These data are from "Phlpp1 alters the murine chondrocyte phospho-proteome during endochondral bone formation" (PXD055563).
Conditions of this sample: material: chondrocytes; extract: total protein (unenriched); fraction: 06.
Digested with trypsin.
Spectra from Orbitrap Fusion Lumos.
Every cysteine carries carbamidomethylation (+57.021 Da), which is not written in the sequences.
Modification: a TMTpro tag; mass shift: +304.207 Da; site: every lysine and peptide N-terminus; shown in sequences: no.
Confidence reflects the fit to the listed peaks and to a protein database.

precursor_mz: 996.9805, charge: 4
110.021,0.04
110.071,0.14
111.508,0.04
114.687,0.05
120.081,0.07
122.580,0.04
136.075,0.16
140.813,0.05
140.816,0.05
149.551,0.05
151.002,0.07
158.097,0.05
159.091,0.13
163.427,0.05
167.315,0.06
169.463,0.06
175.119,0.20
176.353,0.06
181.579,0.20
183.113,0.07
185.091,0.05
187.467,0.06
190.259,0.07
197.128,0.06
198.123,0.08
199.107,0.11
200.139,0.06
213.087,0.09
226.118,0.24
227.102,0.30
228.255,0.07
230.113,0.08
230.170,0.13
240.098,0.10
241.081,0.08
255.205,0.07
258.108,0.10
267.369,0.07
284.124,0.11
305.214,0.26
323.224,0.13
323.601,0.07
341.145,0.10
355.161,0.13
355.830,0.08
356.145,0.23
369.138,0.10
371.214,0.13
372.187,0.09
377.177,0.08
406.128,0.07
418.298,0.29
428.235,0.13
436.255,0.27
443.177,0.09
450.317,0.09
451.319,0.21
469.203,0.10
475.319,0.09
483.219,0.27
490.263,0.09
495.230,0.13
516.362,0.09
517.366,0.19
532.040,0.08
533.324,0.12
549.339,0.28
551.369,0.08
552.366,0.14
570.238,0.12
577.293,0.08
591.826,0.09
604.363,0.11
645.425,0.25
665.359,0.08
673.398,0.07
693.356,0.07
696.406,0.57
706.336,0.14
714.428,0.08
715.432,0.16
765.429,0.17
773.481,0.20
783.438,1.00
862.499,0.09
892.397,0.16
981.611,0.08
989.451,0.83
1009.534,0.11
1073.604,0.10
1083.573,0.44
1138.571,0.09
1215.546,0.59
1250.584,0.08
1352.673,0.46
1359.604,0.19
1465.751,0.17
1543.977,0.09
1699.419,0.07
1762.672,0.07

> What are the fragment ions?
175.119  y1 +R
377.177  y3 +SD
490.263  y4 +L
577.293  y5 +S
706.336  y6 +E
892.397  y8 +GE
989.451  y9 +P
495.230  y9^2+
1215.546  y11 +PE
1359.604  y13 +GS
436.255  b1 +M
549.339  b2 +L
696.406  b3 +F
783.438  b4 +S
1009.534  b6 +PE
1138.571  b7 +E
1352.673  b9 +VD
1465.751  b10 +L
765.429  b4-H2O
284.124  int(EPG)
341.145  int(PDQ)
355.161  int(PQE)
356.145  int(PEE)
443.177  int(SPEE)
469.203  int(PDQQ)
483.219  int(PQEQ)
570.238  int(PEEVD)
693.356  int(PQEQPL)
120.081  imm F
305.214  whole tag

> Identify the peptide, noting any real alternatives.
MLFSPEEVDLPQEQPLPDQQGSPEPGEESLSDR 0.99

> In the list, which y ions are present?
y1, y3, y4, y5, y6, y8, y9, y11 and y13.

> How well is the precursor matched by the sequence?
The theoretical value, m/z 996.9800, yields a relative error of +0.5 ppm.